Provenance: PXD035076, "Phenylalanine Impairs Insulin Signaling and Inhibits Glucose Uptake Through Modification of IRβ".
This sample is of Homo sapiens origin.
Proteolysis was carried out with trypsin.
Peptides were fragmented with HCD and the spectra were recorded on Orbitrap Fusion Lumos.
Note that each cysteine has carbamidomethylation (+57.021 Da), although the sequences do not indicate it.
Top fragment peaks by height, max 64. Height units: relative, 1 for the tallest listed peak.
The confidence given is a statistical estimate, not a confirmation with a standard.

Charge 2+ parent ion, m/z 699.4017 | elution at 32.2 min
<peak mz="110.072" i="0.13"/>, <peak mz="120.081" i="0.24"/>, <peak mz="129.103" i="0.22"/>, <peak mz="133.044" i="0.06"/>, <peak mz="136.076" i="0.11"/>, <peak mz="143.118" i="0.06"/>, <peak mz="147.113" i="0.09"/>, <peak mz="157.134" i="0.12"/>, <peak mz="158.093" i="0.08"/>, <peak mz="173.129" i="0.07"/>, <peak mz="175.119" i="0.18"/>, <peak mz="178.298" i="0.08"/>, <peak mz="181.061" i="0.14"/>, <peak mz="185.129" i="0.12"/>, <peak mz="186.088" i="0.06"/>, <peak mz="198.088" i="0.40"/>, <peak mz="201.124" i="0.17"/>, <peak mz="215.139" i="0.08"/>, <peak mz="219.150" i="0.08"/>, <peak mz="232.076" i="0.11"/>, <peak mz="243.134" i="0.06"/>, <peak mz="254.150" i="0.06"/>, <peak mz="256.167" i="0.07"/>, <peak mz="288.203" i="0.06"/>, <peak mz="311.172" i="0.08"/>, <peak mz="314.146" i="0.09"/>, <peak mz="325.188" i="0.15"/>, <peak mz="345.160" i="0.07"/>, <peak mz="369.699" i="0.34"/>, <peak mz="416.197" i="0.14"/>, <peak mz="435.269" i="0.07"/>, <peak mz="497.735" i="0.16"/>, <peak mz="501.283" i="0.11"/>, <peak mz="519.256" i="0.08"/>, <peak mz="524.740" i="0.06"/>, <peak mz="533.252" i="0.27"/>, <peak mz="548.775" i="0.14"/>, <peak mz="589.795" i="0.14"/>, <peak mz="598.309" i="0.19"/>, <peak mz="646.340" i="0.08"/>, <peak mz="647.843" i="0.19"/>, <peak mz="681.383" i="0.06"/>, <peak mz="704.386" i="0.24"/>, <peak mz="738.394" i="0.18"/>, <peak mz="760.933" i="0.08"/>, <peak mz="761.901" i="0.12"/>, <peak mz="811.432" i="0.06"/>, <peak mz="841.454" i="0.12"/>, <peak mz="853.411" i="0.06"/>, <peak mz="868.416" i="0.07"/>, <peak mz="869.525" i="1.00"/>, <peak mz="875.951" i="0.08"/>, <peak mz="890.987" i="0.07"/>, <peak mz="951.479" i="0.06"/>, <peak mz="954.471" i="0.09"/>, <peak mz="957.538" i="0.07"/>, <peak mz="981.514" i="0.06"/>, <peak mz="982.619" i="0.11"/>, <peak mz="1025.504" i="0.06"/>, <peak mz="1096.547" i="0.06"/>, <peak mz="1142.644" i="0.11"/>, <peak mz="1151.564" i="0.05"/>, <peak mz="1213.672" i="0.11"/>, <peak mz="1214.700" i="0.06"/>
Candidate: ALACIPVQELKR - probable
Modifications: only the fixed ones
Molecular formula: C61H108N18O17S
Theoretical neutral mass: 1396.7861 Da
Error: +2.0 ppm
Matched intensity: 29%
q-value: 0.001
Protein: Peptide-N(4)-(N-acetyl-beta-glucosaminyl)asparagine amidase (NGLY1, Q96IV0)
Protein positions: 194-205
Neutral mass: 1396.789 Da
Order not fixed by the main ion series: A1-L2, P6-K11
Ion assignments: y7 = 869.525 | y1 = 175.119 | PVQ internal = 325.188 | b4 = 416.197 | a2 = 157.134 | b2 = 185.129 | y9 = 1142.644 | y10 = 1213.672 | y8 = 982.619 | y1-NH3 = 158.093 | b3 = 256.167 | LAC internal = 345.160 | y7(2+) = 435.269 | imm(C(cam)) = 133.044